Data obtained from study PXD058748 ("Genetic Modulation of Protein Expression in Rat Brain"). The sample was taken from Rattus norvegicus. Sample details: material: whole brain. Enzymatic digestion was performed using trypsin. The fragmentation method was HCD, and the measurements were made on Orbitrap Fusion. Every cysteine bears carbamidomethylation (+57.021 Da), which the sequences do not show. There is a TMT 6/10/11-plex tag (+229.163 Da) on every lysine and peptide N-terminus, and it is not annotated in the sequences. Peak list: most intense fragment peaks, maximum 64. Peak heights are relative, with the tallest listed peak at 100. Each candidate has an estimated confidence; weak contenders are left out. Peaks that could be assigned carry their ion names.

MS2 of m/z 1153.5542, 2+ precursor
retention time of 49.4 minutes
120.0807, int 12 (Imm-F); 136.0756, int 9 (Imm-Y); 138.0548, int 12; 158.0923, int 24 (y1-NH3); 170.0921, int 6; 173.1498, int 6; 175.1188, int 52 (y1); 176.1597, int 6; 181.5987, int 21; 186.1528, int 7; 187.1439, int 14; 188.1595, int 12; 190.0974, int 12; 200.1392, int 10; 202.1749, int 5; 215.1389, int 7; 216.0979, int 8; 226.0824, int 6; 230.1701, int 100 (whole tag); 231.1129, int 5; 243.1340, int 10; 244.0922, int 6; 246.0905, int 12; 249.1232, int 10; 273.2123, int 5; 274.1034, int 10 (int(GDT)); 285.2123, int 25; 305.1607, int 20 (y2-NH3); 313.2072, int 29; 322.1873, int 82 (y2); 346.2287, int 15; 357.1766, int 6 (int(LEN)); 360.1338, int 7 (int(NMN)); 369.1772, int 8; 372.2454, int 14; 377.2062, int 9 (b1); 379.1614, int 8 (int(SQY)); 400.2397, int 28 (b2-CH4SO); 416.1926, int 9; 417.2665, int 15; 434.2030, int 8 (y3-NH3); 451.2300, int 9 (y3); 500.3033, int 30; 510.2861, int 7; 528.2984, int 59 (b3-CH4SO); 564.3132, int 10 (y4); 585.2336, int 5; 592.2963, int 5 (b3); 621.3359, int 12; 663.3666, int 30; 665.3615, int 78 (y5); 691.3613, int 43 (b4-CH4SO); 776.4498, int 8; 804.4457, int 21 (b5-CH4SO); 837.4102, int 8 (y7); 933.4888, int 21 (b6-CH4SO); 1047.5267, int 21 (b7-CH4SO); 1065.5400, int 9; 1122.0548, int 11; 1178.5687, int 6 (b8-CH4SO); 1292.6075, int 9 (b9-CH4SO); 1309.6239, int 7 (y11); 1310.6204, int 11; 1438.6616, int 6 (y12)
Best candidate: M[Oxidation]SQYLENMNIGDTIEFR (0.99)
Formula: C96[13C]4H157N24[15N]O33S2; Precursor error: +0.7 ppm; Explained intensity: 62%; Backbone bonds with an ion: 10 of 16; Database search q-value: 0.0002; Organism: Rattus norvegicus; Residues whose order the peaks leave open: S2-Q3, Y4-L5, N7-I10, G11-D12